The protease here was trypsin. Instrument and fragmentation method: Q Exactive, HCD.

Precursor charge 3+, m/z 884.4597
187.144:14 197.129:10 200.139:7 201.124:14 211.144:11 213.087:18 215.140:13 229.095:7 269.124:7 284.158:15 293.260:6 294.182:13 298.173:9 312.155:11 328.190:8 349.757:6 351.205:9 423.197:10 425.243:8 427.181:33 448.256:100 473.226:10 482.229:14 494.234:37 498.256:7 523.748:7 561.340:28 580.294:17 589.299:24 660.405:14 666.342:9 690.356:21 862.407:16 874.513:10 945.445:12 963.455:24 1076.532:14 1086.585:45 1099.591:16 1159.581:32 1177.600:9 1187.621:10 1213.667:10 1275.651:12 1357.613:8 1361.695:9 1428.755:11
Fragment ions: y2 +FK = 294.182, y3 +G = 351.205, y4 +P = 448.256, y5 +L = 561.340, y6 +V = 660.405, y8 +VD = 874.513, y10 +PD = 1086.585, y11 +T = 1187.621, y13 +SS = 1361.695, b4 = 423.197, b5 +A = 494.234, b7 +PV = 690.356, b9 +GD = 862.407, b10 +T = 963.455, b10++ = 482.229, b11 +L = 1076.532, b12 +T = 1177.600, b12++ = 589.299, b10-H2O = 945.445, b10-H2O++ = 473.226, b12-H2O = 1159.581, b12-H2O++ = 580.294, a2 = 201.124, internal TL-CO = 187.144, internal PV = 197.129, internal LP = 211.144, internal PD = 213.087, internal TL = 215.140, internal PDV = 312.155, internal DVL = 328.190, internal DVLP = 425.243, internal PDVD = 427.181
Assignment: DIHGAPVGDTLTLSSTPDVDVLPGFK
Chance of being right: 0.99
Mods: none | Share of listed intensity explained: 82% | Observed mass: 2650.357 Da